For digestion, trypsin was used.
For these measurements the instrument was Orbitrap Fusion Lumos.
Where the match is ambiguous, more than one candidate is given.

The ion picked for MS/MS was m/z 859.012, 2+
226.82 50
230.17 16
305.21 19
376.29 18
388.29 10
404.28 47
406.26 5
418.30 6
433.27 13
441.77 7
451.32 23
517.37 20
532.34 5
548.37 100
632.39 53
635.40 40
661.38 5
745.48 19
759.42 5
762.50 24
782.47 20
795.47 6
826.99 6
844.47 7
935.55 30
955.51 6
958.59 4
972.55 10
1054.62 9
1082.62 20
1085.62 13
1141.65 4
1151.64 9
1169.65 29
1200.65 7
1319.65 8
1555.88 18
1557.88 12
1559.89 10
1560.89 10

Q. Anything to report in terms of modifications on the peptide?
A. Yes, list a TMTpro tag on the N-terminus, oxidation to kynurenine on W5 and a TMTpro tag on K9.

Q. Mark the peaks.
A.
451.32  y1+
548.37  y2+
635.40  y3+
782.47  y4+
972.55  y5+
1085.62  y6+
1200.65  y7+
404.28  b1+
517.37  b2+
632.39  b3+
745.48  b4+
935.55  b5+
1082.62  b6+
1169.65  b7+
955.51  y5-NH3+
1151.64  b7-H2O+
376.29  a1+
1054.62  a6+
305.21  intact tag

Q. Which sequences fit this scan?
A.
- [TMTpro]-VIDLW[Trp->Kynurenin]FSPK[TMTpro] (90%)

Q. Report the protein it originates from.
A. EF-hand domain-containing protein (Bd2723, Q6MJP7), residues 374 to 382.

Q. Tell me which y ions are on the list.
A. y1, y2, y3, y4, y5, y6 and y7.

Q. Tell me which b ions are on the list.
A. b1, b2, b3, b4, b5, b6 and b7.

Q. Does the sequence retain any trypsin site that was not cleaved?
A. No, none.